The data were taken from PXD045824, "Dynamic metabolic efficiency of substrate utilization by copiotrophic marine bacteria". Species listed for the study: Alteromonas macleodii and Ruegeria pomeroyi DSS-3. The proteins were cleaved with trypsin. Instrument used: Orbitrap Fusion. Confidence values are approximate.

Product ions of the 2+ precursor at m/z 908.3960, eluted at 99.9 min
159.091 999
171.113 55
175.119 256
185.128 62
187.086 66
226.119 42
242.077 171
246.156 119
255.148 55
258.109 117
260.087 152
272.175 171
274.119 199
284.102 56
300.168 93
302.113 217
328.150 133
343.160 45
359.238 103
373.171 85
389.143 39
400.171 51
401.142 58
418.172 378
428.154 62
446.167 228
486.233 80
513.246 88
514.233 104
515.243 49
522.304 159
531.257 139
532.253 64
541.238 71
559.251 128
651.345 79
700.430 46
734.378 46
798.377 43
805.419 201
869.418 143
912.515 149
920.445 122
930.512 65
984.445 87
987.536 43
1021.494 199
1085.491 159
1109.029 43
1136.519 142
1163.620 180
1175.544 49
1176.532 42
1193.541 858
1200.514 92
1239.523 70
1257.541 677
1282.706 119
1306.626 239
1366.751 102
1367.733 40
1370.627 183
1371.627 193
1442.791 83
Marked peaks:
| m/z | ion |
|---|---|
| 159.091 | imm. W |
| 171.113 | internal LG |
| 175.119 | y1+ |
| 185.128 | internal LA |
| 242.077 | b3-H2O+ |
| 246.156 | y2+ |
| 260.087 | b3+ |
| 272.175 | internal WL-CO |
| 274.119 | internal DW-CO |
| 300.168 | internal WL |
| 302.113 | internal DW |
| 359.238 | y3+ |
| 389.143 | internal SDW |
| 418.172 | a4+ |
| 428.154 | b4-H2O+ |
| 446.167 | b4+ |
| 522.304 | y4+ |
| 531.257 | a5+ |
| 541.238 | b5-H2O+ |
| 559.251 | b5+ |
| 651.345 | y5+ |
| 734.378 | y6-CH4SO+ |
| 798.377 | y6+ |
| 805.419 | y7-CH4SO+ |
| 869.418 | y7+ |
| 920.445 | y8-CH4SO+ |
| 984.445 | y8+ |
| 1021.494 | y9-CH4SO+ |
| 1085.491 | y9+ |
| 1136.519 | y10-CH4SO+ |
| 1193.541 | y11-CH4SO+ |
| 1200.514 | y10+ |
| 1239.523 | y11-H2O+ |
| 1257.541 | y11+ |
| 1306.626 | y12-CH4SO+ |
| 1370.627 | y12+ |
| 1371.627 | y12+ isotope |
Putative IDs:
- GSDWLGDTDAM[+15.9949]EYLAR [0.99]
Modifications: oxidation on M11
Monoisotopic mass: 1814.7781 Da
Error: -0.4 ppm
Cleavages seen: 13 of 15
Protein: Succinate dehydrogenase flavoprotein subunit (sdhA, Q5LXE8)
Precursor neutral mass: 1814.777 Da
Order taken from the database: G1-D3